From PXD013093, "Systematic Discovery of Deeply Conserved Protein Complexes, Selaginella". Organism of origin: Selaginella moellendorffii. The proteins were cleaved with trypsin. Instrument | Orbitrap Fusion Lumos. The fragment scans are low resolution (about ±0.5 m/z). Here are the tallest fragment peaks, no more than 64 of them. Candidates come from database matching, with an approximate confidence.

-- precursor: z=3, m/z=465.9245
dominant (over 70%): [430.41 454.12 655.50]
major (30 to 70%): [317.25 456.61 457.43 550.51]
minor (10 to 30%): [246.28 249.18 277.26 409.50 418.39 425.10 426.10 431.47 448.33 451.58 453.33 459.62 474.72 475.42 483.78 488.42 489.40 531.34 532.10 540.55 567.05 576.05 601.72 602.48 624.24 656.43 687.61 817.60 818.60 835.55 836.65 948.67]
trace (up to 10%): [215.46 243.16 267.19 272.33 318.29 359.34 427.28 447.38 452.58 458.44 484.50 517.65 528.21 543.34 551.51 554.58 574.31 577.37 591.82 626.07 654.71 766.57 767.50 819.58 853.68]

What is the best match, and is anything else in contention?
EIVHSAESILAAR, very strong

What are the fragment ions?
[(243.16, "b2"), (246.28, "y2"), (272.33, "y5(2+)"), (317.25, "y3"), (418.39, "b8-H2O(2+)"), (430.41, "y4"), (431.47, "y4 isotope"), (483.78, "b9(2+)"), (528.21, "y10(2+)"), (540.55, "b10(2+)"), (543.34, "y5"), (576.05, "b11(2+)"), (577.37, "y11(2+)"), (602.48, "b12-H2O(2+)"), (766.57, "b7")]

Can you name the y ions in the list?
y2, y3, y4, y5, y10 and y11.

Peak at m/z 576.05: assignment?
Ion: b11(2+). m/z: 576.05. Corresponds to the first 11 residues (EIVHSAESILA), charge 2+.